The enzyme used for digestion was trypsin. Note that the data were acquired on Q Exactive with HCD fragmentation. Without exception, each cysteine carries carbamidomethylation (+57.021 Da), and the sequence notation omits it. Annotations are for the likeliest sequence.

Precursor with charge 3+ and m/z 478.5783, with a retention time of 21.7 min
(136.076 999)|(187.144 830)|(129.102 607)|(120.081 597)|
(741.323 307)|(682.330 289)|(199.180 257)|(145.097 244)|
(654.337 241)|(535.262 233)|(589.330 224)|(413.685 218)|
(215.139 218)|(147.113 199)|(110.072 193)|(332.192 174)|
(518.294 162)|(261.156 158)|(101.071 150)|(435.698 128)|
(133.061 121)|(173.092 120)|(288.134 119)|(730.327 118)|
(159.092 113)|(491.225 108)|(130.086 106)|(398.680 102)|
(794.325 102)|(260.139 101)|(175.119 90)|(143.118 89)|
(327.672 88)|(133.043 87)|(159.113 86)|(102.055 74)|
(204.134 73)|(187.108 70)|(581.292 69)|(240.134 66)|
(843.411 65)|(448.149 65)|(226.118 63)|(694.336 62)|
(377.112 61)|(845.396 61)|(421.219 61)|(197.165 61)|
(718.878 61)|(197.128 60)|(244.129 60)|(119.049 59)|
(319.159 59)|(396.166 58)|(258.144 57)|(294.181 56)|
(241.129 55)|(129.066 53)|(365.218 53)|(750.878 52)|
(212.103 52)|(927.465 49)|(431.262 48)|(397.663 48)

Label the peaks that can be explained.
| m/z | ion |
|---|---|
| 120.081 | immonium F |
| 129.102 | y1-H2O |
| 130.086 | y1-NH3 |
| 136.076 | immonium Y |
| 147.113 | y1 |
| 240.134 | int(ASV-H2O) |
| 241.129 | b2-NH3 |
| 244.129 | y2-NH3 |
| 258.144 | int(ASV) |
| 261.156 | y2 |
| 332.192 | y3 |
| 421.219 | b3 |
| 431.262 | y4 |
| 518.294 | y5 |
| 535.262 | b4 |
| 589.330 | y6 |
| 654.337 | a5 |
| 682.330 | b5 |
| 845.396 | b6 |

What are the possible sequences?
  TRYNFYASVANK | 99%

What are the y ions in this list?
y1, y2, y3, y4, y5 and y6.

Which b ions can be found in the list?
b3, b4, b5 and b6.

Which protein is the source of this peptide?
Rubrerythrin (Cthe_0860, A3DDR5, Acetivibrio thermocellus), residues 25 to 36.